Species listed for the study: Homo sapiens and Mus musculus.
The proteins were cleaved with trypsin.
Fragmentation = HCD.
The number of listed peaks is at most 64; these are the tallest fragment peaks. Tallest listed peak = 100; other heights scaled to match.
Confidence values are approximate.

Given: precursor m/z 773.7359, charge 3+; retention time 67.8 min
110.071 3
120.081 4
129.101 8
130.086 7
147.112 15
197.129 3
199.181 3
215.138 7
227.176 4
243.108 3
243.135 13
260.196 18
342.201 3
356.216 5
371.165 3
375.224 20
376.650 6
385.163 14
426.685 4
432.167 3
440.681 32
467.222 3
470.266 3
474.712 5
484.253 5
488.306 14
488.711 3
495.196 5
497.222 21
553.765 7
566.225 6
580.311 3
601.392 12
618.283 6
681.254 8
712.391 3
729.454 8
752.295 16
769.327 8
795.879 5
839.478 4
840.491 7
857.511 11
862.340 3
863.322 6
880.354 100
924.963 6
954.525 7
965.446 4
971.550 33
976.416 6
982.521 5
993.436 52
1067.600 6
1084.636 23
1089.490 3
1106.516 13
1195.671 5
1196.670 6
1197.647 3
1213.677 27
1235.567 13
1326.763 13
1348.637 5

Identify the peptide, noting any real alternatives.
  NGGHEADAQILELNQQLLDLK, 0.99

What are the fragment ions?
110.07  H immonium
129.10  y1-H2O+
130.09  y1-NH3+
147.11  y1+
199.18  int. IL-CO
215.14  int. LE-CO
227.18  int. IL
243.11  int. NQ
243.14  int. LE
260.20  y2+
342.20  int. LLD
356.22  int. ILE
371.17  int. NQQ
375.22  y3+
376.65  b8++
432.17  b9-NH3++
440.68  b9++
484.25  int. LNQQ
488.31  y4+
488.71  b10-NH3++
495.20  b5+
497.22  b10++
553.77  b11++
566.23  b6+
601.39  y5+
618.28  b12++
681.25  b7+
729.45  y6+
752.30  b8+
795.88  b15++
857.51  y7+
862.34  b9-H2O+
863.32  b9-NH3+
880.35  b9+
954.53  y8-NH3+
965.45  a10+
971.55  y8+
976.42  b10-NH3+
993.44  b10+
1067.60  y9-NH3+
1084.64  y9+
1089.49  b11-NH3+
1106.52  b11+
1195.67  y10-H2O+
1196.67  y10-H2O+ iso1
1213.68  y10+
1235.57  b12+
1326.76  y11+
1348.64  b13+

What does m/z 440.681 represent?
The signal at m/z 440.681 corresponds to b9++, namely the first 9 residues (NGGHEADAQ), charge 2+.